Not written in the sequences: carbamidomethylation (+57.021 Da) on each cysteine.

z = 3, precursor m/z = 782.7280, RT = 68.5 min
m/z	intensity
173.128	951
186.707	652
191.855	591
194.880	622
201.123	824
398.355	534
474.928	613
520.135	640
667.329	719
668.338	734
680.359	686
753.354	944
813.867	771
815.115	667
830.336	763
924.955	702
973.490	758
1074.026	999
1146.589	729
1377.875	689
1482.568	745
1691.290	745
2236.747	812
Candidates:
1. SLAEVLVEGDHRGHYSHGLNR (60%)
2. another sequence or form (40%)
Observed mass: 2345.162 Da
Peak annotations: a2+ at 173.128, b2+ at 201.123, y11++ at 667.329, y13++ at 753.354, y17++ at 973.490

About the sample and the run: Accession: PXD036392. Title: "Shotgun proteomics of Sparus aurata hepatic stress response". This one is from Sparus aurata. Liver proteins extracted in urea/thiourea/CHAPS, cleaned up, SP3 digestion with Trypsin/LysC; 500 ng peptides on nanoLC (50 cm C18 EASY-Spray) coupled to Q Exactive, positive-mode DDA top-10 HCD, label-free. Conditions of this sample: material: liver; trial: overcrowding; time: 54 days. Proteins were subjected to digestion with trypsin. MS used: Q Exactive.